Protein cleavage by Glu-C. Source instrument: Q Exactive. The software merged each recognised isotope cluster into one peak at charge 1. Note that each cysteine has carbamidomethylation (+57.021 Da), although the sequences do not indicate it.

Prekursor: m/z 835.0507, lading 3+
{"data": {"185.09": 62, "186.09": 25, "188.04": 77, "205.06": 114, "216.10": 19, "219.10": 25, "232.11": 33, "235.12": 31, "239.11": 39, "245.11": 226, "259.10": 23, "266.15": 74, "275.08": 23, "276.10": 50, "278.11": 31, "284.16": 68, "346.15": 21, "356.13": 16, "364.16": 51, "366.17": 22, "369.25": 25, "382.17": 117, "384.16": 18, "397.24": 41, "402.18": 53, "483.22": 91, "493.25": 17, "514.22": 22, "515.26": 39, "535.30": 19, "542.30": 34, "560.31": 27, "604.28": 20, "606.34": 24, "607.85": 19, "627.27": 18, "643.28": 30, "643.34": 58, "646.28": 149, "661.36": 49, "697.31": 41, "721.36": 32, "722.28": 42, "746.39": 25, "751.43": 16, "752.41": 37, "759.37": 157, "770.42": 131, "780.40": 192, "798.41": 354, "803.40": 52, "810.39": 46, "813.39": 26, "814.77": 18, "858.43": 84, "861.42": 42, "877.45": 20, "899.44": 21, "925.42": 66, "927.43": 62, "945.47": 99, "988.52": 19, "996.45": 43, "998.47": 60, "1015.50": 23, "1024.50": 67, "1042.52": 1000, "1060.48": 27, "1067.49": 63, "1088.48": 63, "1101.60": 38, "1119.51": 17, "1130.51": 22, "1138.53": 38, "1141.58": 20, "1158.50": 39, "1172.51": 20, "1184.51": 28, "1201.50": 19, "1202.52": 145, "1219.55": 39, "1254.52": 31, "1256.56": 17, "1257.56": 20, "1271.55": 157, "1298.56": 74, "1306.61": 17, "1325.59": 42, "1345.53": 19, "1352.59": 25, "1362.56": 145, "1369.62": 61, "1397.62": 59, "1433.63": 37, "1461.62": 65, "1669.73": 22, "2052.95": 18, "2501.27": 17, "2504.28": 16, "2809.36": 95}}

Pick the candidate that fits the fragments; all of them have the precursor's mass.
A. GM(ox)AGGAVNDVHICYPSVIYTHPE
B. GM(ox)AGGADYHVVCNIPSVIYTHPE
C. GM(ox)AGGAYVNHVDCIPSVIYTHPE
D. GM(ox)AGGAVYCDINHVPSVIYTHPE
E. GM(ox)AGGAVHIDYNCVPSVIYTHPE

(E)

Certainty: 99%
Fragment assignments: y(9) at 1042.52; y(2) at 245.11; y(6) at 759.37; y(5) at 646.28; b(12) at 1202.52; b(13) at 1362.56; y(3) at 382.17; b(2) at 205.06; y(8) at 945.47; y(4) at 483.22; y(7) at 858.43; b(13)-64 at 1298.56; internal VPS-18 at 266.15; internal VPS at 284.16; b(10) at 925.42; b(14) at 1461.62; b(11) at 1088.48; internal PS at 185.09; b(14)-64 at 1397.62; internal YTH at 402.18; y(3)-18 at 364.16; b(3) at 276.10; internal PSVIYT at 661.36; b(9) at 810.39; b(10)-64 at 861.42; b(8) at 697.31; internal PSVI at 397.24; internal IYTH at 515.26; internal TH at 239.11; b(12)-64 at 1138.53; a(14) at 1433.63; internal YN at 278.11; internal HP at 235.12; b(12)-18 at 1184.51; internal PSVIY at 560.31; b(9)-64 at 746.39; internal AGG at 186.09; internal NC at 275.08; internal HID at 366.17; y(10) at 1141.58; b(13)-17 at 1345.53; internal YTH-18 at 384.16